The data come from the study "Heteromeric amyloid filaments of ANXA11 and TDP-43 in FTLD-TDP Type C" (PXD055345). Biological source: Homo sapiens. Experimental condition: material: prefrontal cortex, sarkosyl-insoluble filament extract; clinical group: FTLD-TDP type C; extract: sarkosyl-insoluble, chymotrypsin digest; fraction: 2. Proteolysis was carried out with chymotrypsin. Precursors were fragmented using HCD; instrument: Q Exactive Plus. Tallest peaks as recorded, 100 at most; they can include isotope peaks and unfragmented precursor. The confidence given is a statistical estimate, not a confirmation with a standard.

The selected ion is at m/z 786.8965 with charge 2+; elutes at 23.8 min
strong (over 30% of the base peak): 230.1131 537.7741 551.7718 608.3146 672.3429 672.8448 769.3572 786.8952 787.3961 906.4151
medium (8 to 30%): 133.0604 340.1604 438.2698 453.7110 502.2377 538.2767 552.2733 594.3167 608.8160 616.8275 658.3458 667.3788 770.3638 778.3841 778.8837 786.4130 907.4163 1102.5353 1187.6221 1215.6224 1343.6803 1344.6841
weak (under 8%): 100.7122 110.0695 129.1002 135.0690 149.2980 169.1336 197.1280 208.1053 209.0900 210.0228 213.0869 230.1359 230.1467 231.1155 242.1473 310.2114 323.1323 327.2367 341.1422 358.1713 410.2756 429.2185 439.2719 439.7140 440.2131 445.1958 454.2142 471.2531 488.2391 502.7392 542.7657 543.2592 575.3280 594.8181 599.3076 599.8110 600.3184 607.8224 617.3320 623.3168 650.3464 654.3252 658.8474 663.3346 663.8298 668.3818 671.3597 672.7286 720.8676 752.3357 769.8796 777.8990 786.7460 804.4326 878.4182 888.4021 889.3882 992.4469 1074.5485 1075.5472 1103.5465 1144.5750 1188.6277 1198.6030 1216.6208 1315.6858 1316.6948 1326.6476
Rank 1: RSANPQDHPVIQPN
Conf.: almost certain, 99%
PTMs: none; Theoretical neutral mass: 1571.7805 Da; Precursor mass error: -1.3 ppm; Intensity explained: 83%; Bonds covered: 9 of 13; Protein: Choline dehydrogenase, mitochondrial (CHDH, Q8NE62); Species: Homo sapiens; Residues the ladder does not order: R1-N4, P5-Q6
Labelled peaks: 133.0604 y1, 230.1131 y2, 358.1713 y3, 471.2531 y4, 667.3788 y6, 804.4326 y7, 1144.5750 y10, 429.2185 b4, 654.3252 b6, 769.3572 b7, 906.4151 b8, 453.7110 b8^2, 502.2377 b9^2, 1102.5353 b10, 551.7718 b10^2, 1215.6224 b11, 608.3146 b11^2, 1343.6803 b12, 672.3429 b12^2, 720.8676 b13^2, 213.0869 y2-NH3, 340.1604 y3-H2O, 341.1422 y3-NH3, 650.3464 y6-NH3, 752.3357 b7-NH3, 888.4021 b8-H2O, 889.3882 b8-NH3, 445.1958 b8-NH3^2, 542.7657 b10-H2O^2, 543.2592 b10-NH3^2, 1198.6030 b11-NH3, 599.3076 b11-H2O^2, 1326.6476 b12-NH3, 663.3346 b12-H2O^2, 663.8298 b12-NH3^2, 878.4182 a8, 1074.5485 a10, 1187.6221 a11, 1315.6858 a12, 778.3841 precursor-NH3^2, 786.8952 precursor^2, 169.1336 int(PV-CO), 197.1280 int(PV), 242.1473 int(IQ), 310.2114 int(PVI), 438.2698 int(PVIQ), 110.0695 imm. H, 231.1155 y2 iso1, 439.2719 int(PVIQ) iso1, 454.2142 b8^2 iso1, 502.7392 b9^2 iso1, 552.2733 b10^2 iso1, 608.8160 b11^2 iso1, 668.3818 y6 iso1, 672.8448 b12^2 iso1, 770.3638 b7 iso1, 778.8837 precursor-NH3^2 iso1, 787.3961 precursor^2 iso1, 907.4163 b8 iso1, 1075.5472 a10 iso1, 1103.5465 b10 iso1, 1188.6277 a11 iso1, 1216.6208 b11 iso1, 1316.6948 a12 iso1, 1344.6841 b12 iso1